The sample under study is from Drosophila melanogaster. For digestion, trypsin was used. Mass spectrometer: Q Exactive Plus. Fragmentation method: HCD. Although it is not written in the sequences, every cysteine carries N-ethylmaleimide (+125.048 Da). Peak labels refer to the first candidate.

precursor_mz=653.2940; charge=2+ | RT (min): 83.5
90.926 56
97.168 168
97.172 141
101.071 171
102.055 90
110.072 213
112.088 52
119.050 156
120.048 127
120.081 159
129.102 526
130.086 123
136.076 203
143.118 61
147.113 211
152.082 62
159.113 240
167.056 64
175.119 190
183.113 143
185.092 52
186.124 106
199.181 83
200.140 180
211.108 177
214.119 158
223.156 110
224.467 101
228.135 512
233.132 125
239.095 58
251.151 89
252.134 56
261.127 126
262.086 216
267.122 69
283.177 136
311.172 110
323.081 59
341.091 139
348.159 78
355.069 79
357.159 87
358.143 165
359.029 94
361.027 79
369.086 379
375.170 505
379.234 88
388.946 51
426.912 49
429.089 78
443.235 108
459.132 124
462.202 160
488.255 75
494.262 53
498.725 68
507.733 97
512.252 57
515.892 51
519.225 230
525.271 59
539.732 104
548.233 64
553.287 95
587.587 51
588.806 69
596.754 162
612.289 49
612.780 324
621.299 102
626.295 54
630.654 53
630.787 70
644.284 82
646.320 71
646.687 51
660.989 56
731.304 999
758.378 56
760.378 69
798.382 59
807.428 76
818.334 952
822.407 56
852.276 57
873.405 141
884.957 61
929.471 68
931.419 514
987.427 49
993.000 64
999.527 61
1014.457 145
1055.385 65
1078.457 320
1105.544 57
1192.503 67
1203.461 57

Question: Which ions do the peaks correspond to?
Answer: 129.102: y_1-H2O, 130.086: y_1-NH3, 147.113: y_1, 200.140: a_2, 211.108: b_2-NH3, 228.135: b_2, 311.172: b_3-CH4SO, 348.159: internal M(+15.99)LS, 357.159: b_3-H2O, 358.143: b_3-NH3, 375.170: b_3, 462.202: y_3, 488.255: b_4, 507.733: y_9-CH4SO^2, 519.225: y_4, 539.732: y_9^2, 596.754: y_10^2, 621.299: precursor-CH4SO^2, 644.284: precursor-H2O^2, 731.304: y_6, 818.334: y_7, 931.419: b_9, 1014.457: y_9-CH4SO, 1078.457: y_9, 1192.503: y_10

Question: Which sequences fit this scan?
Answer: LNM(+15.99)LSPDGSCK - 0.99

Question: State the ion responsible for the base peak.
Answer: What appears at m/z 731.304 is y_6, namely the last 6 residues (PDGSCK), charge 1+.

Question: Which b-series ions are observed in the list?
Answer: b2, b3, b4 and b9.

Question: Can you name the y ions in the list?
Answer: y1, y3, y4, y6, y7, y9 and y10.

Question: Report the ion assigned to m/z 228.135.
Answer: The peak at m/z 228.135 is b_2: the first 2 residues (LN), charge 1+.